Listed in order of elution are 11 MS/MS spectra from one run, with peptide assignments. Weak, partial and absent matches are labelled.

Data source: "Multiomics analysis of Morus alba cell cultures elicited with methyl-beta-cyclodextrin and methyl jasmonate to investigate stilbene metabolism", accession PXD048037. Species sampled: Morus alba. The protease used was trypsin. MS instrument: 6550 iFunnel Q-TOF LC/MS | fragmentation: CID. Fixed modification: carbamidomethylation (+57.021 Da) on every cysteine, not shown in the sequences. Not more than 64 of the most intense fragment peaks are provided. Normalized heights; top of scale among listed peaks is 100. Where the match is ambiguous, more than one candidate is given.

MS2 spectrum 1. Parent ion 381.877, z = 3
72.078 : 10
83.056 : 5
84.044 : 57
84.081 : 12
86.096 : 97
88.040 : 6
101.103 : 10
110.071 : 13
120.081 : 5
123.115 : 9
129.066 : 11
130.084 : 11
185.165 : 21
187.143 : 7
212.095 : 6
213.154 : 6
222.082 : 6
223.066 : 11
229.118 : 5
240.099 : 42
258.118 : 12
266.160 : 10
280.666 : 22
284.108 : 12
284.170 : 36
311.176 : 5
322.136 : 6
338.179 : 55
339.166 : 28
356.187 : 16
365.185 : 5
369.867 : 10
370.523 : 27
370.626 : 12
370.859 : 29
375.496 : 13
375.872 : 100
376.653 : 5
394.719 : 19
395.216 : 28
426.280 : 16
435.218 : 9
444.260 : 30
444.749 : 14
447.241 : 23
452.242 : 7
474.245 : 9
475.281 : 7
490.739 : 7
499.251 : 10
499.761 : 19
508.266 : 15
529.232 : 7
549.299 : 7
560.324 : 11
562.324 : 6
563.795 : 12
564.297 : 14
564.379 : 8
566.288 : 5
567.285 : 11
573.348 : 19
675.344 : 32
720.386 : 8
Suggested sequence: QQVIN(deam)LYHK, 99%
Calculated mass: 1142.6084 Da; Measured neutral mass: 1142.609 Da
Peaks accounted for: 284.17 [y2] | 447.24 [y3] | 560.32 [y4] | 280.67 [y4++] | 675.34 [y5] | 338.18 [y5++] | 394.72 [y6++] | 444.26 [y7++] | 356.19 [b3] | 499.25 [b8++] | 130.08 [y1-NH3] | 266.16 [y2-H2O] | 499.76 [y8-NH3++] | 240.10 [b2-NH3] | 339.17 [b3-NH3] | 452.24 [b4-NH3] | 566.29 [b5-H2O] | 567.29 [b5-NH3] | 490.74 [b8-NH3++] | 375.87 [precursor-H2O+++] | 229.12 [IN(deam) internal] | 72.08 [imm(V)] | 84.04 [imm(Q-NH3)] | 84.08 [imm(K-NH3)] | 86.10 [imm(L/I)] | 110.07 [imm(H)]

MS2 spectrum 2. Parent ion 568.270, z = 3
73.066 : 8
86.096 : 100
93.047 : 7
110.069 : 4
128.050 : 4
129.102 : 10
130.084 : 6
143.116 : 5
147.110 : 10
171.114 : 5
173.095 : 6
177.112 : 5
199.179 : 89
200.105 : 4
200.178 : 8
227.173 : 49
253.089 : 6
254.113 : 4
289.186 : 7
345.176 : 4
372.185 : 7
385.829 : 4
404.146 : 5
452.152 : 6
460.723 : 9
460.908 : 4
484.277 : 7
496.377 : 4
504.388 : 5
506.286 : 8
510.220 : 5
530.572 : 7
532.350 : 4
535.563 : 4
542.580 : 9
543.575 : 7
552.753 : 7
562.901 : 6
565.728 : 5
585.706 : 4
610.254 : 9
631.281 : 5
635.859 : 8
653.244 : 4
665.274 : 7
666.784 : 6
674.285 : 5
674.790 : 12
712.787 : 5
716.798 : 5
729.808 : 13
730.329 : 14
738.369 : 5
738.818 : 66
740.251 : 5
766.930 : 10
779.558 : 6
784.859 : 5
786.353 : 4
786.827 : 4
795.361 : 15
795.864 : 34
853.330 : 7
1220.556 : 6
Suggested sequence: LLEQDN(deam)HDLGYDAAK, 45%; alternatively anything else, 55%
Measured neutral mass: 1701.788 Da
Peaks accounted for: 147.11 [y1] | 289.19 [y3] | 552.75 [y10++] | 610.25 [y11++] | 674.29 [y12++] | 738.82 [y13++] | 795.36 [y14++] | 530.57 [y14+++] | 227.17 [b2] | 484.28 [b4] | 129.10 [y1-H2O] | 130.08 [y1-NH3] | 729.81 [y13-H2O++] | 786.35 [y14-H2O++] | 199.18 [a2] | 143.12 [LG-CO internal] | 171.11 [LG internal] | 86.10 [imm(L/I)] | 110.07 [imm(H)]

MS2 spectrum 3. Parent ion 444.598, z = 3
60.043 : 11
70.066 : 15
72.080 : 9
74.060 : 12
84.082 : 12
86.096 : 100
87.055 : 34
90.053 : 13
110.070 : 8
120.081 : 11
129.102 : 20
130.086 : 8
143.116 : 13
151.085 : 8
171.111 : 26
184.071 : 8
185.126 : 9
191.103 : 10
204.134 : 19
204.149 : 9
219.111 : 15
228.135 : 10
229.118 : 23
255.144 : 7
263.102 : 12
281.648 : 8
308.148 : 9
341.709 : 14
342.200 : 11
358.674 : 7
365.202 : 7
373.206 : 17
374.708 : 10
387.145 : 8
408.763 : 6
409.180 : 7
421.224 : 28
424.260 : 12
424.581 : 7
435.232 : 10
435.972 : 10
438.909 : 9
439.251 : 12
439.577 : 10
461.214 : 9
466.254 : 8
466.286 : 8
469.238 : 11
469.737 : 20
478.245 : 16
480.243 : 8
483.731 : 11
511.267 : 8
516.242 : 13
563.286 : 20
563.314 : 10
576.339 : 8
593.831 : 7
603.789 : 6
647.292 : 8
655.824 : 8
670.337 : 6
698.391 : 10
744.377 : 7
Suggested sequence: no confident match
Measured neutral mass: 1330.772 Da

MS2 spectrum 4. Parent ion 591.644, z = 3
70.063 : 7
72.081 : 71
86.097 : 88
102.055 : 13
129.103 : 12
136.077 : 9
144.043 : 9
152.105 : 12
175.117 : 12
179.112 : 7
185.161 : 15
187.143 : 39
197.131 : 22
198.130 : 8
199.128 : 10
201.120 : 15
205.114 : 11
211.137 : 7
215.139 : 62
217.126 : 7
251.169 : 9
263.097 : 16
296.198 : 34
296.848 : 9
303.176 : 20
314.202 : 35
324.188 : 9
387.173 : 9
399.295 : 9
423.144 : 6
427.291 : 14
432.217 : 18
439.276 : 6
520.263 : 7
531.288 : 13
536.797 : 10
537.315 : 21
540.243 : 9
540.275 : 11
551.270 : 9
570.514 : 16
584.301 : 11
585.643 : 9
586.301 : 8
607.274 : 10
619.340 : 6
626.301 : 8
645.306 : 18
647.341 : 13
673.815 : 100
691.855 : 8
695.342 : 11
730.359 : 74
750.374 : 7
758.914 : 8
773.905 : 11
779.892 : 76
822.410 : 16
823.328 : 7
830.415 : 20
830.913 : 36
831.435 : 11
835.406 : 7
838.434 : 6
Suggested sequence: none found
Measured neutral mass: 1771.910 Da

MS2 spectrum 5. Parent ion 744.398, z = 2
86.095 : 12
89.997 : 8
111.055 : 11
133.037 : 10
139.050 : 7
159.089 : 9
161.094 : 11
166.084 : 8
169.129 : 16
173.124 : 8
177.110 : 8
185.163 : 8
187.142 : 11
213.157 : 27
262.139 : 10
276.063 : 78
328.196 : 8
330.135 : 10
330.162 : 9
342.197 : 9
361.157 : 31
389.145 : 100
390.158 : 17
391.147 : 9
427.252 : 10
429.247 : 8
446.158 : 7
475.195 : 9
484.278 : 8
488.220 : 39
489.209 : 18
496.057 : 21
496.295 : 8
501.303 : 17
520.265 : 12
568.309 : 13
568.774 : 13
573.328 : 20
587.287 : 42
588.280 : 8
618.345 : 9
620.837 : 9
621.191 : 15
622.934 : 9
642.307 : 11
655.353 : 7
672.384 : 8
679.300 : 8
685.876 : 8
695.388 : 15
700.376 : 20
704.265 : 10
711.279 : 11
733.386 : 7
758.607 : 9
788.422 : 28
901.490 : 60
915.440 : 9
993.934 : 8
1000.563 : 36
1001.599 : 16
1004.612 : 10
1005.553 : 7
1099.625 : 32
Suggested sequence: unknown
Measured neutral mass: 1486.781 Da

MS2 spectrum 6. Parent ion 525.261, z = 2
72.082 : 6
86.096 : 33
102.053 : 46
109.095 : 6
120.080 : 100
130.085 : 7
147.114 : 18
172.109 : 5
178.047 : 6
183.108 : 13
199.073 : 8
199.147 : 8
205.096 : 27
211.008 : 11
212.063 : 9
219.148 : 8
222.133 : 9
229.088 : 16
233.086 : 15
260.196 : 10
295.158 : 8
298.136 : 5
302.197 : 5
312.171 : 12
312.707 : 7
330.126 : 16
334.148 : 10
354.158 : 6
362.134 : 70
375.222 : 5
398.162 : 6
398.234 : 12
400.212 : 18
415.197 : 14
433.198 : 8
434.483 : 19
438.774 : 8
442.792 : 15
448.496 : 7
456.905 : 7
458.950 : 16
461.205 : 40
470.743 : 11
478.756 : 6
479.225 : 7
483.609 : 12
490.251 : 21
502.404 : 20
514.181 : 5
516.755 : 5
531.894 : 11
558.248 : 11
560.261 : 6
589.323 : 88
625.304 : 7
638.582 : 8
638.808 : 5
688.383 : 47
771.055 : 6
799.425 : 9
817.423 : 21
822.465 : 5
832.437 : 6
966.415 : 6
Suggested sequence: (fo)-GFEVVDDIK, 90%
Calculated mass: 1048.5077 Da; Measured neutral mass: 1048.507 Da
Peaks accounted for: 147.11 [y1] | 260.20 [y2] | 375.22 [y3] | 490.25 [y4] | 589.32 [y5] | 295.16 [y5++] | 688.38 [y6] | 817.42 [y7] | 362.13 [b3] | 461.21 [b4] | 560.26 [b5] | 130.09 [y1-NH3] | 799.43 [y7-H2O] | 400.21 [y7-H2O++] | 205.10 [a2] | 516.76 [precursor-NH3++] | 330.13 [VDD internal] | 72.08 [imm(V)] | 86.10 [imm(L/I)] | 120.08 [imm(F)]

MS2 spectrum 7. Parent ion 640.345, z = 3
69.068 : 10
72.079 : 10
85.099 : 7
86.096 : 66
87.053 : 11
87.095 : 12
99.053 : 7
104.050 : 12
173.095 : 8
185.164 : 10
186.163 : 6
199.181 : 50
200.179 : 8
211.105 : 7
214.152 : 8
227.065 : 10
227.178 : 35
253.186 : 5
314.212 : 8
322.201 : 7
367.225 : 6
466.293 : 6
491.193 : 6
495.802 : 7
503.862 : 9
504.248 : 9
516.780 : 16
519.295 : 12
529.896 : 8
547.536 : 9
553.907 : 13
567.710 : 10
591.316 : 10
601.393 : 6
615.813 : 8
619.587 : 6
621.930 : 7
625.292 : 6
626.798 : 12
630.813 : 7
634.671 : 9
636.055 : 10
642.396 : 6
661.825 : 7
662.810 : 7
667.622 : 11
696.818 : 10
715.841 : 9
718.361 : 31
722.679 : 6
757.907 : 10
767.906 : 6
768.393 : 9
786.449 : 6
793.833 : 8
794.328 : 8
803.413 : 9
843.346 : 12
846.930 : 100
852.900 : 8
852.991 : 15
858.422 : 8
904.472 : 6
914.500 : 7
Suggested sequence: LISAVIAEADAGGSPSLVAR and a sodium ion in place of a proton (+21.982 Da), position not fixed by the fragments, 40%; alternatively anything else, 60%
Measured neutral mass: 1918.013 Da
Peaks accounted for: 642.40 [y6] | 786.45 [y8] | 914.50 [y10] | 661.83 [y14++] | 718.36 [y15++] | 767.91 [y16++] | 803.41 [y17++] | 846.93 [y18++] | 227.18 [b2] | 314.21 [b3] | 466.29 [b5-H2O] | 199.18 [a2] | 634.67 [precursor-NH3+++] | 72.08 [imm(V)] | 86.10 [imm(L/I)]

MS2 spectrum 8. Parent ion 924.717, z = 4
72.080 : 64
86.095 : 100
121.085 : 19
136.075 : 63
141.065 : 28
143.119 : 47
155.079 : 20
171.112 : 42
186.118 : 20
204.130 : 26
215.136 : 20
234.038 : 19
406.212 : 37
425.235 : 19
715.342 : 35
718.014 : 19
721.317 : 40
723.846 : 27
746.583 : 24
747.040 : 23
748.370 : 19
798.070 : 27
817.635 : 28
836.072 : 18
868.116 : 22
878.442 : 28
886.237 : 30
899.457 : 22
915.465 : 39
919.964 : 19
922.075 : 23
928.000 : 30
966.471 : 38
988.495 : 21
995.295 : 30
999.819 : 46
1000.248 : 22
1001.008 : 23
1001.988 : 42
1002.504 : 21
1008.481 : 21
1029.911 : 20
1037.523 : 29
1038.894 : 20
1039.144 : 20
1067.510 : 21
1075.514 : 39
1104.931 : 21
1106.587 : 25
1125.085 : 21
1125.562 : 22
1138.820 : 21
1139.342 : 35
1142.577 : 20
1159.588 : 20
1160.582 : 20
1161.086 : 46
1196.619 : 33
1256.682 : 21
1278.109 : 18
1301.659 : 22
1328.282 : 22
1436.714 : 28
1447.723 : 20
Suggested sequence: IGEGDLLTGGDLYAAVFENSLMQHHVVLPPDAMGK isolated at M+1, 90%
Calculated mass: 3693.8171 Da; Measured neutral mass: 3694.839 Da (M+1 peak)
Peaks accounted for: 204.13 [y2] | 406.21 [y4] | 715.34 [y7] | 1001.99 [y18++] | 1075.51 [y19++] | 1125.09 [y20++] | 1160.58 [y21++] | 999.82 [y28+++] | 1037.52 [y29+++] | 171.11 [b2] | 143.12 [a2] | 919.96 [precursor-H2O++++] | 72.08 [imm(V)] | 86.10 [imm(L/I)] | 136.08 [imm(Y)] | 1161.09 [y21++ isotope]

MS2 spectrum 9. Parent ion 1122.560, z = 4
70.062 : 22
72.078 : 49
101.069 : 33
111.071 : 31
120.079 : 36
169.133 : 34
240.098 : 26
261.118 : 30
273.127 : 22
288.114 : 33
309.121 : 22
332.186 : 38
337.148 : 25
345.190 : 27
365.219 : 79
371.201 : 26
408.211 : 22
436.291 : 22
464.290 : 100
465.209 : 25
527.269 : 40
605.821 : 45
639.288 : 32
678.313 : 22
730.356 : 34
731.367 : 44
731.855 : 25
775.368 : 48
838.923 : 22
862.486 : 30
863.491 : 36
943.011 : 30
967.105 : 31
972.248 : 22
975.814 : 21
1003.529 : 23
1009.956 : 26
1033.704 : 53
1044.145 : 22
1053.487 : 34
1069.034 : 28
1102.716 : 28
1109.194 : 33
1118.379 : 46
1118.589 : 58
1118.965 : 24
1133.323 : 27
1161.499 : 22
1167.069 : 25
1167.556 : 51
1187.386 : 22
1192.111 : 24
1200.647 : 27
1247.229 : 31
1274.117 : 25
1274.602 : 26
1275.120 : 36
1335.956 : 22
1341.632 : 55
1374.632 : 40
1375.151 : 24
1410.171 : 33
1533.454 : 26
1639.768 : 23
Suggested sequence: VPPAVPGIMFLSGGQSEAEATLNLNAMNQSPNPWHVSFSYAR isolated at M+2, 60%; alternatively anything else, 40%
Measured neutral mass: 4486.211 Da (M+2 peak)
Peaks accounted for: 730.36 [y6] | 1053.49 [y18++] | 1274.12 [y22++] | 365.22 [b4] | 464.29 [b5] | 862.49 [b9] | 169.13 [a2] | 436.29 [a5] | 731.37 [PNPWHV internal] | 120.08 [imm(F)] | 863.49 [b9 isotope]

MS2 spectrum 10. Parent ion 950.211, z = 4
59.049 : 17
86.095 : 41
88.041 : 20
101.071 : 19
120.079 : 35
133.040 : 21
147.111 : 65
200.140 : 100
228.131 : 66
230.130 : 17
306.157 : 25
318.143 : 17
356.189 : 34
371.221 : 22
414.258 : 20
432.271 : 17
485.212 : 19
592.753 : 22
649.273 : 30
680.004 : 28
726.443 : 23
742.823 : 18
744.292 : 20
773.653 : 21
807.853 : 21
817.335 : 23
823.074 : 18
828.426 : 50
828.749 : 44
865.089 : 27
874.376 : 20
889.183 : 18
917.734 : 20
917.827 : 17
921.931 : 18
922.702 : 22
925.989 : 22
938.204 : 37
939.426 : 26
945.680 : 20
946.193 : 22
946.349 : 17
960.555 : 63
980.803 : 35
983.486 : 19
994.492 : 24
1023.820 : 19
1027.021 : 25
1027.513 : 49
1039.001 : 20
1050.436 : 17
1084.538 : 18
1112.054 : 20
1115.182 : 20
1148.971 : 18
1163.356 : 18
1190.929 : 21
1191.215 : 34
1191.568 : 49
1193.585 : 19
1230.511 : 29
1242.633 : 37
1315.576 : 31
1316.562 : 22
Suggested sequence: NIQTCLEEAFSPYGISDWNSVFWAPHPGGAAIIK with a sodium ion in place of a proton (+21.982 Da); the site is not settled, 40%; alternatively anything else, 60%
Measured neutral mass: 3796.815 Da
Peaks accounted for: 147.11 [y1] | 726.44 [y8] | 960.56 [y10] | 925.99 [y17++] | 983.49 [y18++] | 1027.02 [y19++] | 1112.05 [y21++] | 1193.59 [y22++] | 828.43 [y23+++] | 228.13 [b2] | 356.19 [b3] | 1315.58 [b11] | 200.14 [a2] | 945.68 [precursor-H2O++++] | 318.14 [PYG internal] | 86.10 [imm(L/I)] | 101.07 [imm(Q)] | 120.08 [imm(F)] | 133.04 [imm(C(cam))]

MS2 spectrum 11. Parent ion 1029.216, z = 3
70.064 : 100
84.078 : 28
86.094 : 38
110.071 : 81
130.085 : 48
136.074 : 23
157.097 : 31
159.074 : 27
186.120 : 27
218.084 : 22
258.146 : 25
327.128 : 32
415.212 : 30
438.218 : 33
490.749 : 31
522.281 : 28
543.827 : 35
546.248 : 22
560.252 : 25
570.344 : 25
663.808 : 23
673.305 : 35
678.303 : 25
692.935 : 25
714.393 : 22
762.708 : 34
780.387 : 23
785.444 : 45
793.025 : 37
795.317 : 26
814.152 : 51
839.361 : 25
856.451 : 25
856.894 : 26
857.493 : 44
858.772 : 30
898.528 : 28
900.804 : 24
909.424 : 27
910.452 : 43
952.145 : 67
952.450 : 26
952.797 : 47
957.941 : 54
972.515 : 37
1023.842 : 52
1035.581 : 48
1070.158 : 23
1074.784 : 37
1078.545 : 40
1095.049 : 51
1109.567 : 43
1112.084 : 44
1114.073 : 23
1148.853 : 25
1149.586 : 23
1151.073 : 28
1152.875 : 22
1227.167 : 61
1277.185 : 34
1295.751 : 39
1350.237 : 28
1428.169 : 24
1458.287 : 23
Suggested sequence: GISEFVVMAADTEPLEILLHLPLLAEDK, carrying a sodium ion in place of a proton (+21.982 Da) at an undetermined site, 40%; alternatively anything else, 60%
Measured neutral mass: 3084.626 Da
Peaks accounted for: 785.44 [y7] | 898.53 [y8] | 1035.58 [y9] | 1112.08 [y20++] | 1227.17 [y22++] | 1350.24 [y24++] | 972.52 [y26+++] | 258.15 [b3] | 1151.07 [b21++] | 130.09 [y1-NH3] | 714.39 [b7-H2O] | 70.06 [imm(P)] | 86.09 [imm(L/I)] | 110.07 [imm(H)]